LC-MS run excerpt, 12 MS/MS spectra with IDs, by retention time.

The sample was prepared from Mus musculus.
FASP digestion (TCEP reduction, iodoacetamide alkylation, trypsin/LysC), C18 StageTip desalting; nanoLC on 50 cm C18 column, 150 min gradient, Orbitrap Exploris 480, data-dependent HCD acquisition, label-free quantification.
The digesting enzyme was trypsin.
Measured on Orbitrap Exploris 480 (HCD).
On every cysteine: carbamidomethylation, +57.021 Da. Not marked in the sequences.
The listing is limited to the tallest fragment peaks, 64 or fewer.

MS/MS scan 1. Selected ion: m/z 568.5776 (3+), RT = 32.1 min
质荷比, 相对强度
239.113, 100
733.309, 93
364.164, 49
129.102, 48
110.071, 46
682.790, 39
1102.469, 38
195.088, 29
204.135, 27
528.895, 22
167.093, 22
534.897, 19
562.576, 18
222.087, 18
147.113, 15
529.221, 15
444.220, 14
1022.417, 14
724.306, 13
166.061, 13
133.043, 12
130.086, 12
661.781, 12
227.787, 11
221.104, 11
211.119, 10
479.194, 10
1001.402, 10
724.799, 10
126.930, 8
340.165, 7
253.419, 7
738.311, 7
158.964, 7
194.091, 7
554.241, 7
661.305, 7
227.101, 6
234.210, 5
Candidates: {"THTGERPNACTDCGK": "confident, 99%"}
Fragment annotation: b2 at 239.113, y13++ at 733.309, y3 at 364.164, y1-H2O at 129.102, Imm-H at 110.071, y12++ at 682.790, y2 at 204.135, y14+++ at 534.897, prec-H2O+++ at 562.576, y1 at 147.113, TGER internal at 444.220, y9 at 1022.417, y13-H2O++ at 724.306, Imm-C(cam) at 133.043, y1-NH3 at 130.086, b12-H2O++ at 661.781, b2-H2O at 221.104, a2 at 211.119, y4 at 479.194, y13-NH3++ at 724.799, b3 at 340.165, b10-NH3++ at 554.241

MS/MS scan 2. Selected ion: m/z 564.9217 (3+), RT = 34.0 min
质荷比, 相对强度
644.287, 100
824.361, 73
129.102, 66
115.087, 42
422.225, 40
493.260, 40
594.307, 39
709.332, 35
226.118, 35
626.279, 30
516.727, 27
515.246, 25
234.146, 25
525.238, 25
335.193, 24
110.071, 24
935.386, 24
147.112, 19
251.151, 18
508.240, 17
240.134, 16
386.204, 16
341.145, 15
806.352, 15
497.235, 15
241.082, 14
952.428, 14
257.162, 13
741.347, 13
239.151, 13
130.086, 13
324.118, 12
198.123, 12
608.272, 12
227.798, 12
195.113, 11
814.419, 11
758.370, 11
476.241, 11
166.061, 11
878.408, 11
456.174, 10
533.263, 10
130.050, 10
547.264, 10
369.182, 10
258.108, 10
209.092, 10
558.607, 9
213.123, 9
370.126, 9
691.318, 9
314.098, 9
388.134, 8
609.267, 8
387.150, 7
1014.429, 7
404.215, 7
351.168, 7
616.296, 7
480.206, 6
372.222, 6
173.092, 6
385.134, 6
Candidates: {"KQEEEPQDDTASTSK": "confident, 99%"}
Fragment annotation: b5 at 644.287, y8 at 824.361, y1-H2O at 129.102, y4 at 422.225, y5 at 493.260, y6 at 594.307, y7 at 709.332, PQ internal at 226.118, b5-H2O at 626.279, y10-NH3++ at 516.727, b4 at 515.246, y2 at 234.146, y10++ at 525.238, y3 at 335.193, y9-NH3 at 935.386, y1 at 147.112, b2-NH3 at 240.134, b3 at 386.204, PQD internal at 341.145, y8-H2O at 806.352, b4-H2O at 497.235, y9 at 952.428, b2 at 257.162, b6 at 741.347, b2-H2O at 239.151, y1-NH3 at 130.086, PQ-CO internal at 198.123, y5-NH3 at 476.241, PQDD internal at 456.174, b3-NH3 at 369.182, QE internal at 258.108, EEE-H2O internal at 370.126, y7-H2O at 691.318, EEE internal at 388.134, QEE internal at 387.150, y4-H2O at 404.215, a5 at 616.296, TA internal at 173.092

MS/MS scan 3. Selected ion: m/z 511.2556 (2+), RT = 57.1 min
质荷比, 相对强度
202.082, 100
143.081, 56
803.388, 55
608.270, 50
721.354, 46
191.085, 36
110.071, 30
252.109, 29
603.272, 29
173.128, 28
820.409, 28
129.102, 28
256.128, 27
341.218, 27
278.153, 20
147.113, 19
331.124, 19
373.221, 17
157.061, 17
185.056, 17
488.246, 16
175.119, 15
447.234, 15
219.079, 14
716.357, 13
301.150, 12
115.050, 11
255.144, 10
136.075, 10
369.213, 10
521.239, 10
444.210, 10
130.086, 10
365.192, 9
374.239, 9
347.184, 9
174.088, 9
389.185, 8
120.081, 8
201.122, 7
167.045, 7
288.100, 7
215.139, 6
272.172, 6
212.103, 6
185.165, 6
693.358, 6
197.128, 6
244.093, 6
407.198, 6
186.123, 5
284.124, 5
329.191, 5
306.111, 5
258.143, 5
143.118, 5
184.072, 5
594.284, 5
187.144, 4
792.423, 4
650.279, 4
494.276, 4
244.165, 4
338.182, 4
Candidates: {"SNVLSNEMK": "fairly confident, 90%"}
Fragment annotation: b2 at 202.082, y7-NH3 at 803.388, y5 at 608.270, y6 at 721.354, y1-H2O at 129.102, y2 at 278.153, y1 at 147.113, SNE internal at 331.124, b2-NH3 at 185.056, b3 at 301.150, y4 at 521.239, LSNE internal at 444.210, y1-NH3 at 130.086, a2 at 174.088, y3-H2O at 389.185, y3 at 407.198, b3-NH3 at 284.124, b2-H2O at 184.072
Likely interfering peptide: SMSIDDTPR, charge 2, m/z 511.23; its peaks: y1 at 175.119, b2 at 219.079, y2 at 272.172, b3 at 306.111, y3 at 373.221, y4 at 488.246, y5 at 603.272, y6 at 716.357

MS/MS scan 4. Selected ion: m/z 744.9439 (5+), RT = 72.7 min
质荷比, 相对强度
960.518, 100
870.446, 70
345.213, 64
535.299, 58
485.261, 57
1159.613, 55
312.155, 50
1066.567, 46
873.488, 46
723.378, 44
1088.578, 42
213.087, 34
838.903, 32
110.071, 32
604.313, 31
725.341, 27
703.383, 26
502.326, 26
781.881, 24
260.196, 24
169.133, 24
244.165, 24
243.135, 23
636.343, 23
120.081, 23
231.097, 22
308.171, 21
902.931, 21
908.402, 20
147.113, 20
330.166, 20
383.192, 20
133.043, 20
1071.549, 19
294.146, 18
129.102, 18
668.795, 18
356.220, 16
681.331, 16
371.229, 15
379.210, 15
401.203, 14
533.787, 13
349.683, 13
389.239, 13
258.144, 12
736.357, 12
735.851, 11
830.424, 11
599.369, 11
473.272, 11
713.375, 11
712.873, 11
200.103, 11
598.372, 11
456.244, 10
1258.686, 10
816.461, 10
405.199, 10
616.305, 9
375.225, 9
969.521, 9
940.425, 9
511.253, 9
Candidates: {"LGHASTNQSDTSHLLNQTGGSSGEDCPVFSTPGHPK": "confident, 99%"}
Fragment annotation: y8 at 870.446, y5 at 535.299, y9++ at 485.261, y10 at 1066.567, y7 at 723.378, b16++ at 838.903, Imm-H at 110.071, b14++ at 725.341, b15++ at 781.881, y2 at 244.165, y6 at 636.343, Imm-F at 120.081, b3 at 308.171, b17++ at 902.931, y18++ at 908.402, y1 at 147.113, Imm-C(cam) at 133.043, y1-H2O at 129.102, b13++ at 668.795, b7 at 681.331, b4 at 379.210, y10++ at 533.787, b8++ at 405.199, y9 at 969.521
Likely interfering peptide: ETVAQSGLVMQPTK, charge 2, m/z 744.89; its peaks: b2 at 231.097, b3 at 330.166, y3 at 345.213, b4 at 401.203, y4 at 473.272, y5 at 604.313, y6 at 703.383, y7 at 816.461, y8 at 873.488, y9 at 960.518, y10 at 1088.578, y11 at 1159.613, y12 at 1258.686

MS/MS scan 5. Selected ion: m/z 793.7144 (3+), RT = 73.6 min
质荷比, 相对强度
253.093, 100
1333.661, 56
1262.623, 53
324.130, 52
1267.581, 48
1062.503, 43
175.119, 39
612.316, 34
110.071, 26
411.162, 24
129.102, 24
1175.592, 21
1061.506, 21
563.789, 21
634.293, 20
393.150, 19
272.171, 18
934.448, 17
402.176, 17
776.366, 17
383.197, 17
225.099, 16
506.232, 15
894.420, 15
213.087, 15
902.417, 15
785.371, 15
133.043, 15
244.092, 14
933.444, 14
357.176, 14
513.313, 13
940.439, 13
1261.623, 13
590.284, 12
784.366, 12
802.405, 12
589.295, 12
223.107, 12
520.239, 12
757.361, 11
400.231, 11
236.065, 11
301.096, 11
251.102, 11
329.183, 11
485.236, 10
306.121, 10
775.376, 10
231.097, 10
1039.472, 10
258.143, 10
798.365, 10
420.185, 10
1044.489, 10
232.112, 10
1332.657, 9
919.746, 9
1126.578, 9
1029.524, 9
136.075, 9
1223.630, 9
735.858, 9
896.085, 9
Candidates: {"ETIGVANVEAQPFEHSSSSHPR": "fairly confident, 90%"}
Fragment annotation: y11 at 1267.581, y1 at 175.119, Imm-H at 110.071, y11++ at 634.293, y2 at 272.171, b4-H2O at 383.197, y8 at 894.420, b2-H2O at 213.087, b18-H2O++ at 933.444, y17++ at 940.439, y7 at 757.361, b2 at 231.097, y14++ at 798.365
Likely interfering peptide: DHASIQMNVAEVDR, charge 2, m/z 792.87; its peaks: b2 at 253.093, b3 at 324.130, b4 at 411.162, y5 at 589.295, y7 at 802.405, y9 at 1061.506, y11 at 1261.623, y12 at 1332.657

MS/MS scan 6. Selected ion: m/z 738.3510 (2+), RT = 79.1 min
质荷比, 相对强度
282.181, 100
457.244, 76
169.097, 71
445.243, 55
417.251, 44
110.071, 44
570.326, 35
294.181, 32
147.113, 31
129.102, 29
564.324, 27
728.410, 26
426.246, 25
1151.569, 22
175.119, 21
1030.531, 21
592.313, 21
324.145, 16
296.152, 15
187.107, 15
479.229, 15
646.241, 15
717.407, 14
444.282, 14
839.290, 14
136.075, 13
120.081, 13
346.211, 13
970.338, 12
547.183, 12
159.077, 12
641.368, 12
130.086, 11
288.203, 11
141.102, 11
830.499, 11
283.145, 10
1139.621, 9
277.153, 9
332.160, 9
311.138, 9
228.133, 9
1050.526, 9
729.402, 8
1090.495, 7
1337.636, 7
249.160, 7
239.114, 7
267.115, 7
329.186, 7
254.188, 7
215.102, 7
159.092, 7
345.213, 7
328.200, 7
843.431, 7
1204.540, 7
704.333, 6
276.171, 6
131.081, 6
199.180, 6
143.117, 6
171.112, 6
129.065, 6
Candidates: {"SALNSCDPWVQAK": "fairly confident, 90%"}
Fragment annotation: y1 at 147.113, y1-H2O at 129.102, y6 at 728.410, y3 at 346.211, b2 at 159.077, y1-NH3 at 130.086, y9 at 1090.495, y3-NH3 at 329.186, Imm-W at 159.092, y3-H2O at 328.200, y7 at 843.431, y10 at 1204.540, a2 at 131.081

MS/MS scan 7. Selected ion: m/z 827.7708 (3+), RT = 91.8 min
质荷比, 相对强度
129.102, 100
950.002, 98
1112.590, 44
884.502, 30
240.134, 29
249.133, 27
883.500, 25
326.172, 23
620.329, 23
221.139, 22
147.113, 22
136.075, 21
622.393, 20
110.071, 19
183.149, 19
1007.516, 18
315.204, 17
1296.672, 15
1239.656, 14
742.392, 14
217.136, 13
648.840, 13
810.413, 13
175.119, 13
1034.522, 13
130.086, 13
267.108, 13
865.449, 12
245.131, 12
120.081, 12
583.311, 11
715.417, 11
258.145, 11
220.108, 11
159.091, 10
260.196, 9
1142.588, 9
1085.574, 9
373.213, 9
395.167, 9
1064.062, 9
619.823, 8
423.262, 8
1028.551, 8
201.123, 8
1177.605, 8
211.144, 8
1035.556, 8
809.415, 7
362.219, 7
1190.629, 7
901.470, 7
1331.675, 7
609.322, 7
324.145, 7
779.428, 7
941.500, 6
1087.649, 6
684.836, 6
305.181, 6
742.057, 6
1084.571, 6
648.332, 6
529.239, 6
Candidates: {"KEPLDPSQRPLGEPSAGLGEYLK": "fairly confident, 90%"}
Fragment annotation: y1-H2O at 129.102, y18++ at 950.002, y21++ at 1112.590, b2-H2O at 240.134, PLD internal at 326.172, y1 at 147.113, Imm-Y at 136.075, y19++ at 1007.516, y21+++ 13C at 742.392, b9-NH3 at 1034.522, y1-NH3 at 130.086, b5 at 583.311, b2 at 258.145, y2 at 260.196, y20++ at 1064.062, y3 at 423.262, y17++ at 901.470, y5 at 609.322, y7 at 779.428, y18-NH3++ at 941.500, y21+++ at 742.057

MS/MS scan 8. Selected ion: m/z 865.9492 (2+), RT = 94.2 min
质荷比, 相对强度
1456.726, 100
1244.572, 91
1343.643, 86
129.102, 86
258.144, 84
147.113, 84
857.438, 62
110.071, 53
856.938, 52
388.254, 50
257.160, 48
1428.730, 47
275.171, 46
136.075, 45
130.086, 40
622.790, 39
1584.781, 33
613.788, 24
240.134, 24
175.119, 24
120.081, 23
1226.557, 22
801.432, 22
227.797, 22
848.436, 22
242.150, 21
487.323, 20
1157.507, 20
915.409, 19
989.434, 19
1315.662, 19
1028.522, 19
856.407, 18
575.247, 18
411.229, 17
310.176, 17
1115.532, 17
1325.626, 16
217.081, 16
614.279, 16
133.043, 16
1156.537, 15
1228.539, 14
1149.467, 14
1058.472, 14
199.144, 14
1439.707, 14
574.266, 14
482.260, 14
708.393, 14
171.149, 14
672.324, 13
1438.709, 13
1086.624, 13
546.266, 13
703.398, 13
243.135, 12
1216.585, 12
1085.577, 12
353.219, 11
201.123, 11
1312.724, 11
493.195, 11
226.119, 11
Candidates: {"EGESELNRISEVLQK": "confident, 99%"}
Fragment annotation: b13 at 1456.726, b11 at 1244.572, b12 at 1343.643, y1-H2O at 129.102, y2-NH3 at 258.144, y1 at 147.113, prec-NH3++ at 857.438, prec-H2O++ at 856.938, y3 at 388.254, y2-H2O at 257.160, a13 at 1428.730, y2 at 275.171, y1-NH3 at 130.086, b11++ at 622.790, b14 at 1584.781, b11-H2O++ at 613.788, b11-H2O at 1226.557, y14++ at 801.432, LQ internal at 242.150, y4 at 487.323, b8 at 915.409, b10 at 1115.532, b12-H2O at 1325.626, ES internal at 217.081, b11-NH3++ at 614.279, b13-NH3 at 1439.707, y12++ at 708.393, b12++ at 672.324, b13-H2O at 1438.709, y9 at 1086.624, y6 at 703.398, EL internal at 243.135, a11 at 1216.585, IS internal at 201.123

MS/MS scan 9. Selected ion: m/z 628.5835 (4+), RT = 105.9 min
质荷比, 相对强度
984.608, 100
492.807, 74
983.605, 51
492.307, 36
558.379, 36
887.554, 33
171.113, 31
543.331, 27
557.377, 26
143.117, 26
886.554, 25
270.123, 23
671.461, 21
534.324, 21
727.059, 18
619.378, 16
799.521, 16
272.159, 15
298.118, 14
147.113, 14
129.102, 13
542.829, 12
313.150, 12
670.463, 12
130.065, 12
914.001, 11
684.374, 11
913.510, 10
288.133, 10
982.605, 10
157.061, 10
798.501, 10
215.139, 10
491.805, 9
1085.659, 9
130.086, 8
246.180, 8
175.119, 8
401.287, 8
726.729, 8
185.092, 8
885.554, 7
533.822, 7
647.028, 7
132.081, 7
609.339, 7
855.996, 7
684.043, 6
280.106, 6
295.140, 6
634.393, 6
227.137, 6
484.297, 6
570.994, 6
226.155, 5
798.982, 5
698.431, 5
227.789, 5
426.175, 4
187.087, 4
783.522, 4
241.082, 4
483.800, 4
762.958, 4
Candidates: {"EWQELDDAEKAQREPLLTLVK": "fairly confident, 90%"}
Fragment annotation: b2-H2O at 298.118, y1 at 147.113, y1-H2O at 129.102, y16++ at 913.510, a2 at 288.133, y1-NH3 at 130.086, y2 at 246.180, y17+++ at 647.028, y16+++ at 609.339, y15++ at 855.996, y11++ at 634.393, y15+++ at 570.994, y12++ at 698.431, b3-H2O at 426.175, y7 at 783.522, y13++ at 762.958

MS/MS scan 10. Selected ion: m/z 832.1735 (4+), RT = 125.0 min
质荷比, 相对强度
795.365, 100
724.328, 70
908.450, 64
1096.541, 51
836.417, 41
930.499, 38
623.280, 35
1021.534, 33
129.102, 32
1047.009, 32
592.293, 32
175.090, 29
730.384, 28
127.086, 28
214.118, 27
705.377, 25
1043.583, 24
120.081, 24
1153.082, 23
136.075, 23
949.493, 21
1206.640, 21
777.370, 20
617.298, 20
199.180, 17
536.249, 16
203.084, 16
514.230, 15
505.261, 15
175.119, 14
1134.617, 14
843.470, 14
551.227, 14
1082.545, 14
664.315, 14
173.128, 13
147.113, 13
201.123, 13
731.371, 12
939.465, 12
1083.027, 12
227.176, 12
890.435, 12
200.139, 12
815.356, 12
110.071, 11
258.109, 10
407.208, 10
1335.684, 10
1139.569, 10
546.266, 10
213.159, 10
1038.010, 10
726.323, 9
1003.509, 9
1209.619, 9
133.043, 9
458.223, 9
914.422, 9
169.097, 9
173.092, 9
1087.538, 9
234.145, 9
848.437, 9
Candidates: {"AMETVLSSHIHDLDKDTAGAVILLATSEMTR": "fairly confident, 90%"}
Fragment annotation: y7 at 795.365, y6 at 724.328, y8 at 908.450, b21++ at 1096.541, y5 at 623.280, y9 at 1021.534, b20++ at 1047.009, a2 at 175.090, b22++ at 1153.082, IL-CO internal at 199.180, y4 at 536.249, b2 at 203.084, b5-H2O at 514.230, y1 at 175.119, y10 at 1134.617, TV-CO internal at 173.128, TV internal at 201.123, IL internal at 227.176, y8-H2O at 890.435, Imm-H at 110.071, y3 at 407.208, VL internal at 213.159, b23++ at 1209.619, TA internal at 173.092, b21-H2O++ at 1087.538

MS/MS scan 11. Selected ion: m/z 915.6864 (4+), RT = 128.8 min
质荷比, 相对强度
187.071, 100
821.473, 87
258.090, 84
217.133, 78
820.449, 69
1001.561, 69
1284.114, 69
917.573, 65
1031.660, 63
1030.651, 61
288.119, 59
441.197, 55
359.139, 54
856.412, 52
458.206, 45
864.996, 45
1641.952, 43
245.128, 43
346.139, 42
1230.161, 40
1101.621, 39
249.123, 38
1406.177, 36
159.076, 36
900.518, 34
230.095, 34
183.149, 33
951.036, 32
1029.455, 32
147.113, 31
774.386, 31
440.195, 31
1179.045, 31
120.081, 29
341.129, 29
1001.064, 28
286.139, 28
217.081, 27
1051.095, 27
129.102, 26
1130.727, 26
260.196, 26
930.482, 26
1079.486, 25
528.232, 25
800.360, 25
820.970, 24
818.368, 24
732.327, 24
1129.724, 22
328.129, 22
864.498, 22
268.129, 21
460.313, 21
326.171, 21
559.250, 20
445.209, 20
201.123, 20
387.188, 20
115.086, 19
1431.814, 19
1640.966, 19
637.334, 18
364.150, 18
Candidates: {"EFSVTDAVPFPISLVWNHDSEETEGVHEVFSR": "fairly confident, 90%"}
Fragment annotation: y22++ at 1284.114, TDA internal at 288.119, y22+++ at 856.412, y2-NH3 at 245.128, b3-H2O at 346.139, a2 at 249.123, y24++ at 1406.177, y17++ at 1029.455, y6 at 774.386, y20++ at 1179.045, Imm-F at 120.081, DAV internal at 286.139, y8 at 930.482, b7-H2O at 732.327, b4-H2O at 445.209, VTDA internal at 387.188, y5 at 637.334, b3 at 364.150

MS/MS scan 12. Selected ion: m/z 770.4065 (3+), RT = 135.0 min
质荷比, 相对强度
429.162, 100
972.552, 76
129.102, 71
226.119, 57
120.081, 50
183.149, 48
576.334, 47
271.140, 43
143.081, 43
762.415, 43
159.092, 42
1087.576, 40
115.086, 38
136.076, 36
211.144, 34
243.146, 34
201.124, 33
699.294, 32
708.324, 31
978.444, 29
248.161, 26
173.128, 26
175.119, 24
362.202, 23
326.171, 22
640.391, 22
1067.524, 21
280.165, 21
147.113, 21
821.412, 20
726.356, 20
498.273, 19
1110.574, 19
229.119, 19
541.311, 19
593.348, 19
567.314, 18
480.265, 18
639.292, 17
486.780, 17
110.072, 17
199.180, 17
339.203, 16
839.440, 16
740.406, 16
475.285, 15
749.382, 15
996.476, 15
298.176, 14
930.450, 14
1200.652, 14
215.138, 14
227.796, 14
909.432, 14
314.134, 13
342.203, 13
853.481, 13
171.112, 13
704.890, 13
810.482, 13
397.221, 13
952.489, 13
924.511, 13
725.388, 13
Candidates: {"AAQPTDDPLSLLDPLWTLNKT": "confident, 99%"}
Fragment annotation: PTDD internal at 429.162, y8 at 972.552, y5 at 576.334, b3 at 271.140, b2 at 143.081, y6 at 762.415, Imm-W at 159.092, y9 at 1087.576, a2 at 115.086, a3 at 243.146, b7 at 699.294, b10-H2O at 978.444, y2 at 248.161, y3 at 362.202, DPL internal at 326.171, PLS-H2O internal at 280.165, PLWT internal at 498.273, y20-H2O++ at 1110.574, y8++ at 486.780, y4 at 475.285, PLS internal at 298.176, y10 at 1200.652, b9 at 909.432, PTD internal at 314.134, LLD internal at 342.203, PLW internal at 397.221